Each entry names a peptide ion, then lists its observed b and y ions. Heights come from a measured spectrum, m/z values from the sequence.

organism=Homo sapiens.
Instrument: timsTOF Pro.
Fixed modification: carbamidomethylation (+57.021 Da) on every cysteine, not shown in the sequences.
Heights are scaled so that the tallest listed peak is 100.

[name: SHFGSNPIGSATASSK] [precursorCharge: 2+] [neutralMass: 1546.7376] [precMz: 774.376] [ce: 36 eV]
Mass,INTENSITY,ion
225.10,100,b2
234.14,59,y2
321.18,37,y3
372.17,50,b3
392.21,24,y4
429.19,64,b4
493.26,25,y5
516.22,27,b5
564.30,30,y6
630.26,84,b6
651.33,50,y7
708.35,54,y8
727.32,14,b7
821.44,20,y9
840.40,38,b8
897.42,32,b9
918.49,20,y10
1032.53,17,y11
1119.56,13,y12
1156.54,28,b12
1176.59,49,y13
1323.65,20,y14

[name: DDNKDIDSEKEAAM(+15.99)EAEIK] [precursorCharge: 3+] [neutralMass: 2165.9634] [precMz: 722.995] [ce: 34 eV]
Mass,INTENSITY,ion
231.06,46,b2
260.20,39,y2
345.10,17,b3
389.24,11,y3
404.20,24,y7++
460.28,38,y4
473.20,10,b4
516.71,22,b9++
568.29,22,y10++
580.76,33,b10++
588.23,47,b5
589.32,19,y5
645.28,100,b11++
676.32,71,y12++
680.80,26,b12++
701.31,36,b6
716.32,29,b13++
733.84,28,y13++
736.35,5,y6
790.38,22,y14++
807.39,45,y7
816.34,18,b7
847.89,28,y15++
878.43,30,y8
889.87,17,b16++
903.37,5,b8
911.94,22,y16++
954.39,31,b17++
968.96,28,y17++
1007.47,5,y9
1010.94,36,b18++
1032.41,37,b9
1135.57,13,y10
1289.55,21,b11

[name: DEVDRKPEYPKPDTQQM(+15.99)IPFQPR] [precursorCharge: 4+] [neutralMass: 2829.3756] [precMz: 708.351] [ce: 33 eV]
Mass,INTENSITY,ion
245.08,10,b2
272.17,12,y2
322.68,21,y5++
400.23,9,y3
485.24,11,b8++
547.30,9,y4
566.77,14,b9++
615.27,2,b5
615.29,10,b10++
644.35,100,y5
679.34,19,b11++
727.87,10,b12++
743.37,12,b6
757.44,11,y6
835.90,11,b14++
899.93,12,b15++
904.47,21,y7
963.96,7,b16++
969.46,10,b8
1032.53,3,y8
1037.48,15,b17++
1094.02,10,b18++
1132.53,3,b9

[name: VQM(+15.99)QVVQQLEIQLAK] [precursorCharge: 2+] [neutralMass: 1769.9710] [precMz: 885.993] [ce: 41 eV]
Mass,INTENSITY,ion
228.13,21,b2
331.23,57,y3
375.17,47,b3
459.29,100,y4
503.23,61,b4
572.38,66,y5
602.30,98,b5
701.37,61,b6
701.42,49,y6
814.50,11,y7
829.42,31,b7
942.56,41,y8
957.48,25,b8
1070.57,39,b9
1070.62,40,y9
1169.69,52,y10
1268.76,52,y11
1312.69,9,b11
1396.82,29,y12

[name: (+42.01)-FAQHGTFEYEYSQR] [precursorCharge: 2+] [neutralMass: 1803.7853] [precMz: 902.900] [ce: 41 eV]
Mass,INTENSITY,ion
261.12,24,b2
303.18,92,y2
389.18,50,b3
390.21,62,y3
526.24,100,b4
553.27,95,y4
583.26,78,b5
682.32,58,y5
684.31,54,b6
831.38,24,b7
845.38,88,y6
960.42,80,b8
974.42,29,y7
1121.49,38,y8
1123.48,12,b9
1222.54,11,y9
1252.53,13,b10
1279.56,62,y10
1416.62,29,y11
1544.68,14,y12

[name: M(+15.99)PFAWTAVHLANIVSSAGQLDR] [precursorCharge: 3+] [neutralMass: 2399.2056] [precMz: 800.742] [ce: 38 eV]
Mass,INTENSITY,ion
245.10,32,b2
290.15,17,y2
463.20,6,b4
523.29,25,y10++
529.25,59,b9++
531.29,41,y4
585.79,32,b10++
588.31,45,y5
621.31,100,b11++
649.28,18,b5
659.35,32,y6
678.33,33,b12++
734.87,40,b13++
746.38,27,y7
833.41,60,y8
920.43,22,b8
932.48,28,y9
969.51,20,y18++
1005.03,41,y19++
1045.56,16,y10
1078.57,21,y20++
1159.61,31,y11
1230.64,32,y12
1343.73,33,y13

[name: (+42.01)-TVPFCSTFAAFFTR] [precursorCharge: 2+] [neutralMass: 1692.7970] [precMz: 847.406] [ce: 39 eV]
Mass,INTENSITY,ion
243.13,42,b2
276.17,94,y2
340.19,83,b3
423.24,50,y3
570.30,51,y4
641.34,80,y5
647.29,45,b5
712.38,93,y6
734.32,59,b6
859.45,63,y7
960.49,71,y8
982.43,57,b8
1047.53,100,y9
1207.56,55,y10
1271.58,19,b11
1354.62,35,y11
1451.68,36,y12

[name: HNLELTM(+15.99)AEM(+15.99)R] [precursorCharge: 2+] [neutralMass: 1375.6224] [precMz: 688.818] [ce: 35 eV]
Mass,INTENSITY,ion
252.11,92,b2
322.15,60,y2
365.19,100,b3
451.20,45,y3
494.24,90,b4
522.23,32,y4
607.32,33,b5
669.27,10,y5
708.37,29,b6
770.32,48,y6
855.40,44,b7
883.40,43,y7
1012.44,73,y8
1055.48,22,b9
1125.53,57,y9
1239.57,64,y10

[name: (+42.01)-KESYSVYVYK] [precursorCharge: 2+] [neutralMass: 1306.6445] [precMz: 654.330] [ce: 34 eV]
Mass,INTENSITY,ion
300.16,44,b2
310.18,75,y2
387.19,45,b3
409.24,88,y3
550.25,72,b4
572.31,55,y4
637.28,56,b5
671.38,35,y5
736.35,39,b6
758.41,100,y6
899.41,39,b7
921.47,49,y7
998.48,54,b8
1008.50,67,y8
1137.55,52,y9

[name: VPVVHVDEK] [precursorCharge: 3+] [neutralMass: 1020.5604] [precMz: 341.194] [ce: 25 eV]
Mass,INTENSITY,ion
276.16,91,y2
391.18,67,y3
490.25,58,y4
627.31,54,y5
631.39,56,b6
825.45,100,y7

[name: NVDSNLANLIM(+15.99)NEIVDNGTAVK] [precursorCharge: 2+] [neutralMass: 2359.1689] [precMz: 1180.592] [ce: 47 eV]
Mass,INTENSITY,ion
475.29,27,y5
530.22,55,b5
589.33,78,y6
643.30,51,b6
704.36,100,y7
714.34,44,b7
803.43,34,y8
828.38,11,b8
916.51,15,y9
941.47,93,b9
1045.55,30,y10
1054.55,57,b10
1201.59,57,b11
1306.63,43,y12
1315.63,11,b12
1419.71,30,y13
1444.67,38,b13
1656.83,27,b15

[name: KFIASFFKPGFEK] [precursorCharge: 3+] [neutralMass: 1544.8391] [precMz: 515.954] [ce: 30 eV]
Mass,INTENSITY,ion
276.16,75,y2
389.25,63,b3
543.78,80,y9++
547.32,90,b5
577.30,100,y5
579.30,75,y10++
694.39,10,b6
700.37,42,b12++
705.39,49,y6
841.46,53,b7
852.46,64,y7

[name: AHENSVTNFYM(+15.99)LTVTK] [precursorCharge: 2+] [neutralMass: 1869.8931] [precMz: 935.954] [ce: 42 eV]
Mass,INTENSITY,ion
248.16,53,y2
338.15,25,b3
347.23,70,y3
448.28,41,y4
452.19,61,b4
539.22,33,b5
638.29,100,b6
708.40,54,y6
739.34,59,b7
853.38,72,b8
871.46,12,y7
1000.45,55,b9
1018.53,34,y8
1132.57,33,y9
1310.55,51,b11

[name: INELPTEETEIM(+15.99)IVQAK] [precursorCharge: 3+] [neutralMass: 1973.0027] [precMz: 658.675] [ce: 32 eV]
Mass,INTENSITY,ion
357.18,62,b3
409.74,63,y7++
445.28,54,y4
470.26,100,b4
558.36,27,y5
653.83,80,y11++
668.36,72,b6
705.40,63,y6
752.88,78,y13++
797.40,49,b7
818.48,52,y7
926.45,16,b8
947.52,14,y8
1048.57,53,y9
1269.62,49,b11
1306.66,25,y11
1628.81,12,b14